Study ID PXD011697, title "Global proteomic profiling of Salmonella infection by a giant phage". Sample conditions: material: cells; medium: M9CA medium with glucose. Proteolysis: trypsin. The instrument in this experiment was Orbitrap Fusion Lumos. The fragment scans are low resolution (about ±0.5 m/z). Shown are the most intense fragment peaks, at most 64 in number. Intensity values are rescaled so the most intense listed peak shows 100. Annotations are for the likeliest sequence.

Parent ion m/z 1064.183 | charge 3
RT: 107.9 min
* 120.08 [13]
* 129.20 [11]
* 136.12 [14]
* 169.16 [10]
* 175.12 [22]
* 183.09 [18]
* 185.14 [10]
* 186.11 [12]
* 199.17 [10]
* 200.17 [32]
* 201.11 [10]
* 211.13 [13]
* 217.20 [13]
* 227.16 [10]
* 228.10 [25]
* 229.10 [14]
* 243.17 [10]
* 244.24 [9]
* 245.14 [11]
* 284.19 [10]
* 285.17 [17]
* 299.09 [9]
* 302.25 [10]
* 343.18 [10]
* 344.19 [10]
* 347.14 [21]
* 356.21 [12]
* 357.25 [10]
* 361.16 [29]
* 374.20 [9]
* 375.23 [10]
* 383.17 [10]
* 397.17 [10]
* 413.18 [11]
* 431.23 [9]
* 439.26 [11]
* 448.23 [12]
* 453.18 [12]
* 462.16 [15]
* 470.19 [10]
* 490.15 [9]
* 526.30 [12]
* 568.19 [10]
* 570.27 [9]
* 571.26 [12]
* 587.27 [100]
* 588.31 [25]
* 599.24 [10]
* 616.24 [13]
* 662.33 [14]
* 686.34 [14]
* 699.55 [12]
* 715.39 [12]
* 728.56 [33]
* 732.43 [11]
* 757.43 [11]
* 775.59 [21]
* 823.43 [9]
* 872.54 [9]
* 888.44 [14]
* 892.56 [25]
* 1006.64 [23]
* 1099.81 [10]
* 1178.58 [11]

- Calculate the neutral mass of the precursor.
  3189.527 Da = 3 × (m/z − 1.00728).

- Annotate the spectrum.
  175.12 = y1 | 361.16 = y2 | 490.15 = y3 | 587.27 = y4 | 686.34 = y5 | 823.43 = y6 | 1178.58 = y9 | 892.56 = y14++ | 1006.64 = y16++ | 1099.81 = y18++ | 228.10 = b2 | 285.17 = b3 | 413.18 = b4 | 470.19 = b5 | 732.43 = b7 | 343.18 = y2-H2O | 570.27 = y4-NH3 | 211.13 = b2-NH3 | 453.18 = b5-NH3 | 616.24 = b6-NH3 | 200.17 = a2 | 120.08 = imm(F) | 136.12 = imm(Y) | 588.31 = y4 M+1

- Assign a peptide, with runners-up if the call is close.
  * NLGQGYVNFGEPMPLMTYLNQHVPEWR, high

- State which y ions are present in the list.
  y1, y2, y3, y4, y5, y6, y9, y14, y16 and y18.